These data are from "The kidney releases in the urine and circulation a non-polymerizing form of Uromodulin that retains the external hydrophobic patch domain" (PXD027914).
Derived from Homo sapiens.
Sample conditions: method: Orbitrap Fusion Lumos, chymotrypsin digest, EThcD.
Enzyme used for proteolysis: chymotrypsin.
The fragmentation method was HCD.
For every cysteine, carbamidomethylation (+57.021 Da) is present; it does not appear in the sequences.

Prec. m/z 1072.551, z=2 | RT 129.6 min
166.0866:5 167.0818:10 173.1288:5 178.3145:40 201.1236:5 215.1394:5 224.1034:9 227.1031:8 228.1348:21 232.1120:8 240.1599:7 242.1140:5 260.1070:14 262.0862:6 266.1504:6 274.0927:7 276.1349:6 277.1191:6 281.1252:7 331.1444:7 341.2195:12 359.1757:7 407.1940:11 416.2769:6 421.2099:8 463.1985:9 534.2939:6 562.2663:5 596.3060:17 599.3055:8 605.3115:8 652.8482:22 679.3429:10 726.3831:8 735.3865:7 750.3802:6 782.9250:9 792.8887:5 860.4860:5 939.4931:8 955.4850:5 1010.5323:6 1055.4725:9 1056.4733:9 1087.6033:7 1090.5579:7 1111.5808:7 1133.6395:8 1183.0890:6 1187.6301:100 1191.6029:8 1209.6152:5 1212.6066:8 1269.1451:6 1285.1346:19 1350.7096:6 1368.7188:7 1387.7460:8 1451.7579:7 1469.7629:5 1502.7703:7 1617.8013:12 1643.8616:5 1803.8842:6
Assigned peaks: 860.4860 (y8); 1187.6301 (y11); 1387.7460 (y13); 1502.7703 (y14); 1617.8013 (y15); 1803.8842 (y16); 228.1348 (b2); 341.2195 (b3); 215.1394 (y2-H2O); 599.3055 (int. PTESLA)
Ranking:
  VQLWN[+0.9840]DTVPTESLARAETL - high, 90%
Formula: C94H150N24O33
Calculated monoisotopic mass: 2143.0797 Da
Explained intensity: 29%
From protein: Collagen alpha-1(XVIII) chain (COL18A1, P39060)
Location: 125-143
Observed mass: 2143.087 Da